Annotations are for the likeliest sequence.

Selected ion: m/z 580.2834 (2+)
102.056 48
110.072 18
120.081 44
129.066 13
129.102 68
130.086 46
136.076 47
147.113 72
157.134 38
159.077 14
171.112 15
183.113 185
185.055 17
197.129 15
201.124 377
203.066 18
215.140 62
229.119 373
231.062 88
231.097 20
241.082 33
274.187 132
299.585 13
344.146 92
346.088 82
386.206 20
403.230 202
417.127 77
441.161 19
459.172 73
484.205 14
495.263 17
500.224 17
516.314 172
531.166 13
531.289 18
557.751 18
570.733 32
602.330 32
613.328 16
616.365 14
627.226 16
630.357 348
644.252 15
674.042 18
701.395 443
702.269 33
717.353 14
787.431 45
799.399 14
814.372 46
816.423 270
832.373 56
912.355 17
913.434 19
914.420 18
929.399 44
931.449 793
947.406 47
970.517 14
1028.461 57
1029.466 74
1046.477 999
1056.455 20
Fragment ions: immonium E = 102.056; a_2 = 201.124; int(DD-CO) = 203.066; b_2 = 229.119; int(DD) = 231.062; y_2 = 274.187; b_3 = 344.146; int(DDD) = 346.088; y_3-NH3 = 386.206; y_3 = 403.230; int(DDDA) = 417.127; b_4-H2O = 441.161; b_4 = 459.172; y_4 = 516.314; y_5-NH3 = 613.328; b_6-NH3 = 627.226; y_5 = 630.357; b_6 = 644.252; y_6 = 701.395; y_7-NH3 = 799.399; y_7 = 816.423; y_8-H2O = 913.434; y_8-NH3 = 914.420; y_8 = 931.449; y_9-H2O = 1028.461; y_9-H2O 13C = 1029.466; y_9 = 1046.477
First choice: IDDDANLERV (confident, 99%)
Chemical formula: C47H78N14O20
Calculated monoisotopic mass: 1158.5517 Da
Error: +0.5 ppm
Matched intensity: 80%
Measured neutral mass: 1158.552 Da
Order not fixed by the main ion series: R9-V10

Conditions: The sample under study is from Homo sapiens. Experimental condition: method: Q Exactive, LC-MS/MS. Fragmentation by HCD.